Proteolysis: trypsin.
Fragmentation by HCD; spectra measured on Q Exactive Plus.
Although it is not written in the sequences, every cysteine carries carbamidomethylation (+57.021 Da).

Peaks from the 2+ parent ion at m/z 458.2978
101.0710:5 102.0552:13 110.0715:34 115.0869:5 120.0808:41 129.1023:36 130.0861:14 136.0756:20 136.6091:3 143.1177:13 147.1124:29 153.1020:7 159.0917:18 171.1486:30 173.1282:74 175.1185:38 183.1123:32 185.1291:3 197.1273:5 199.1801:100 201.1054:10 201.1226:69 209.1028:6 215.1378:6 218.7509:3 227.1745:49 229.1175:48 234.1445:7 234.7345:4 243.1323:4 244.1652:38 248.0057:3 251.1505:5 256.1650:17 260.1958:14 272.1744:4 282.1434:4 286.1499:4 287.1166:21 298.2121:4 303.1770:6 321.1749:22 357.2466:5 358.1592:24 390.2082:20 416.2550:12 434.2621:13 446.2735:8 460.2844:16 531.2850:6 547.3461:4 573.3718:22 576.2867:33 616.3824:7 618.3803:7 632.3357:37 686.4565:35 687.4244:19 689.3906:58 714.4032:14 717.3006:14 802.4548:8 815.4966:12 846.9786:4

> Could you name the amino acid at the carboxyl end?
K = lysine.

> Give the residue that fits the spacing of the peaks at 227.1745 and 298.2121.
The spacing comes out at 71.0376. That corresponds to alanine (A), residue mass 71.0371.

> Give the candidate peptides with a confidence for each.
LLAALLSSK - confident, 99%

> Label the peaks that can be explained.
{"y1-H2O": 129.1023, "y1-NH3": 130.0861, "y1": 147.1124, "a2": 199.1801, "b2": 227.1745, "y2": 234.1445, "int. LAA": 256.1650, "b3": 298.2121, "y3": 321.1749, "y4": 434.2621, "y5": 547.3461, "y6": 618.3803}

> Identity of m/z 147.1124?
The peak at m/z 147.1124 is the ion y1, which here means the last residue (K), charge 1+.

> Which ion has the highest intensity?
Ion: a2. m/z: 199.1801. Corresponds to the first 2 residues (LL), charge 1+, minus CO.